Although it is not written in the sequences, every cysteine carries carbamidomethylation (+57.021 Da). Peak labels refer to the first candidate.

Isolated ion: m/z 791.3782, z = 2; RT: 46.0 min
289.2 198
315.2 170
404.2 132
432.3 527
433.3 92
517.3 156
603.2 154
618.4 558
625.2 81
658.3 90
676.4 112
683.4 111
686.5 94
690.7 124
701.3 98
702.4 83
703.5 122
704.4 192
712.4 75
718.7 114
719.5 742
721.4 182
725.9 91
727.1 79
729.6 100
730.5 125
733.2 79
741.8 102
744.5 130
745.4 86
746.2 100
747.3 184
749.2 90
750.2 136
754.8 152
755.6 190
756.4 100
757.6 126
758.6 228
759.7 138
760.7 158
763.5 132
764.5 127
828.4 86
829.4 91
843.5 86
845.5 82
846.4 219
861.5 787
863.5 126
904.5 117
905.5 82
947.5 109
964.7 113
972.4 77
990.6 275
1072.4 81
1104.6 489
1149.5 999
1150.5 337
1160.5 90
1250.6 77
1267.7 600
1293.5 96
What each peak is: y(8) 861.5, y(6) 719.5, y(11) 1267.7, y(5) 618.4, y(10) 1104.6, y(9) 990.6, b(8)-NH3 846.4, y(2) 289.2, b(6)-NH3 704.4, b(6) 721.4, b(3) 315.2, y(4) 517.3, y(3) 404.2, b(8) 863.5, b(9)-NH3 947.5, b(12) 1293.5, y(8)-H2O 843.5, b(8)-H2O 845.5, y(9)-H2O 972.4, y(11)-NH3 1250.6
Possible peptides:
#1 NSIYNEAATTLDNR: 99%
Mods: none; Formula: C65H104N20O26; Precursor mass error: -0.8 ppm; Bonds covered: 9 of 13; From protein: Phospholipid-transporting ATPase DRS2 (DRS2, P39524); Residues: 773-786; Cleavage: one end was not made by the enzyme; Stretches of unproven order: N1-I3, N13-R14

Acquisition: The sample comes from Saccharomyces cerevisiae. Sample conditions: material: cells; treatment: DSSO crosslinking 2.5 mM; extract: GFP-Trap pull-down. Proteolytic enzyme: trypsin. Instrument: LTQ Orbitrap Velos, CID. Expect fragment mass errors of up to 0.5 m/z.